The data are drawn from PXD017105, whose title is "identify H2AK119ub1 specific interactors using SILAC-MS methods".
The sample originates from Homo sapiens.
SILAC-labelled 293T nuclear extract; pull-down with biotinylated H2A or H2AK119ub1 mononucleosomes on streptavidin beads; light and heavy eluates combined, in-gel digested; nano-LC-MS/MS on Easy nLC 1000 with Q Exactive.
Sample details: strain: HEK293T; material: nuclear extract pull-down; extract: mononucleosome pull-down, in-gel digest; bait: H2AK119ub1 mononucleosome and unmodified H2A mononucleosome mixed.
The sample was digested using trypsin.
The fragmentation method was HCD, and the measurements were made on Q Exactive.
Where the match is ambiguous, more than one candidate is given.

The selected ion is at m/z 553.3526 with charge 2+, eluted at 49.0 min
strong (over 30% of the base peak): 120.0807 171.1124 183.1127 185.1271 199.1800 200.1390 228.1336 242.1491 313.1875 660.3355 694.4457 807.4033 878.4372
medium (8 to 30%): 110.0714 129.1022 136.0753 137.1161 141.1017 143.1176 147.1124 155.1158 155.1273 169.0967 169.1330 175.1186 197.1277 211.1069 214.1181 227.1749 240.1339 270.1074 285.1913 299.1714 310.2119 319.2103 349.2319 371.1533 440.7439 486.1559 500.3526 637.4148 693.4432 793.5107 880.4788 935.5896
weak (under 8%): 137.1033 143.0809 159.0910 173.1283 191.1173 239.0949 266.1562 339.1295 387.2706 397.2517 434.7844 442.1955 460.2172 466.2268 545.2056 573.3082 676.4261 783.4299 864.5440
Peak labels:
143.12	a2
171.11	b2
185.13	y1
214.12	internal AAA
242.15	b3
285.19	a4
310.21	internal PVI
313.19	b4
694.45	y6
793.51	y7
864.54	y8
935.59	y9
Best hit: VAAAVPVIISR(+10) (very strong)
Modifications: a heavy SILAC label on R11 | Theoretical neutral mass: 1104.6894 Da | Organism: Homo sapiens